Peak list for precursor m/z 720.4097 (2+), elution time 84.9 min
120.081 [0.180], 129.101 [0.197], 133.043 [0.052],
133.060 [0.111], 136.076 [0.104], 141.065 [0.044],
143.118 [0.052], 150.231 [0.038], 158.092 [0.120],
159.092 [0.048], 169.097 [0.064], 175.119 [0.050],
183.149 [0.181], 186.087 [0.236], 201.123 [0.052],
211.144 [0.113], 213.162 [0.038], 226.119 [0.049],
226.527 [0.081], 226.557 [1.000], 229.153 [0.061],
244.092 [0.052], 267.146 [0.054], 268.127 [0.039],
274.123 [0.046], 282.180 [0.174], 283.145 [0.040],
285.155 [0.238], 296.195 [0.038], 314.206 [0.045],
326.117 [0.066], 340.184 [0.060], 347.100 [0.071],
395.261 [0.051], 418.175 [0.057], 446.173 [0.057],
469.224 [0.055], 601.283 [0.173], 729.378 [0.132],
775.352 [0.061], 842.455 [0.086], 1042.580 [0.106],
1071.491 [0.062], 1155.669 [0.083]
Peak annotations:
y1	133.060
a2	158.092
b2	186.087
y2-18	244.092
b3-18	267.146
b3-17	268.127
b3	285.155
int. LSL-18	296.195
int. LSL	314.206
int. PIE	340.184
y5	601.283
y6	729.378
y7	842.455
y9	1042.580
y10	1155.669
Candidates, best first:
1. NAVLSLLKPIEEN | 99%
Formula: C64H110N16O21; Theoretical neutral mass: 1438.8031 Da; Precursor error: +1.2 ppm; Matched intensity: 33%; Bond coverage: 7 of 12; Taxon: Fervidobacterium changbaicum; Peptide ends: one end was not made by the enzyme

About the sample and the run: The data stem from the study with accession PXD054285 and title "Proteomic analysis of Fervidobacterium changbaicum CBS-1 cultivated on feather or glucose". Species of origin: Fervidobacterium changbaicum. The sample: strain: CBS-1; genome: CP026721. Protease: trypsin. The mass spectrometer used for acquisition was Orbitrap Exploris 480.